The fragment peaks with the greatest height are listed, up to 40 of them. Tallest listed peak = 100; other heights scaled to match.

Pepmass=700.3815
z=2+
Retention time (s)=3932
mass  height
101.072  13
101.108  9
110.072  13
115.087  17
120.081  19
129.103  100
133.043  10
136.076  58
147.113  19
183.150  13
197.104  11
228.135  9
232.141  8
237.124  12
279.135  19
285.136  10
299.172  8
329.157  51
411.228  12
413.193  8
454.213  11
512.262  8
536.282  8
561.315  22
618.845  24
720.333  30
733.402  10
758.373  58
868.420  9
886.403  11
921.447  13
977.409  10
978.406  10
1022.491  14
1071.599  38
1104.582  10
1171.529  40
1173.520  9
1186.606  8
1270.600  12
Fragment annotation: y2 +PY 279.135, y6 733.402, y9 +PLQ 1071.599, b3 +GRD 329.157, b10^2 561.315, b2-NH3 197.104, internal-LQG 299.172, Q immonium 101.072, Y immonium 136.076
Leading candidate: GRDPLQGIQRPY (0.75)

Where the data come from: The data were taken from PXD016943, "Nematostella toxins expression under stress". The sample derives from Nematostella vectensis. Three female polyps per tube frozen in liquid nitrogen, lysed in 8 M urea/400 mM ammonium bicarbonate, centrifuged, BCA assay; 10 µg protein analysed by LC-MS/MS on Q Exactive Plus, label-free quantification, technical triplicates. Experimental condition: material: whole polyps (3 females pooled); strain: North Carolina population; treatment: control (20 °C, normal conditions). The digesting enzyme was trypsin. Fragmented by HCD.